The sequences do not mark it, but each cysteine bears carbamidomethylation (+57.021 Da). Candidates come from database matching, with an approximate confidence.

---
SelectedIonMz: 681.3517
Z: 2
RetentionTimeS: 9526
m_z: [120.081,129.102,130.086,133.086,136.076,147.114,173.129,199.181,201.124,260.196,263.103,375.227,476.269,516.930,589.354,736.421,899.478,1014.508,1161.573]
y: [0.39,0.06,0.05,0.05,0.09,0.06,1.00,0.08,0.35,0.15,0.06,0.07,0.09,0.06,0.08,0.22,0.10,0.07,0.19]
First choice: SLFDYFLTDLK [0.99]
Modifications: none
Bond coverage: 9 of 10
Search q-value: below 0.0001
Protein match: Fructose-2,6-bisphosphatase TIGAR (TIGAR, Q9NQ88)
Taxon: Homo sapiens
Neutral mass: 1360.689 Da
Order not fixed by the main ion series: S1-L2
Annotation: 120.081 imm F; 129.102 y1-H2O; 130.086 y1-NH3; 136.076 imm Y; 147.114 y1; 173.129 a2; 201.124 b2; 260.196 y2; 263.103 internal FD; 375.227 y3; 476.269 y4; 589.354 y5; 736.421 y6; 899.478 y7; 1014.508 y8; 1161.573 y9

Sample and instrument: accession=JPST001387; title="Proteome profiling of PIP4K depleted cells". Origin (species): Homo sapiens. Conditions of this sample: strain: U2OS; material: cells. Peptides were produced with trypsin as the protease. Instrument = Q Exactive.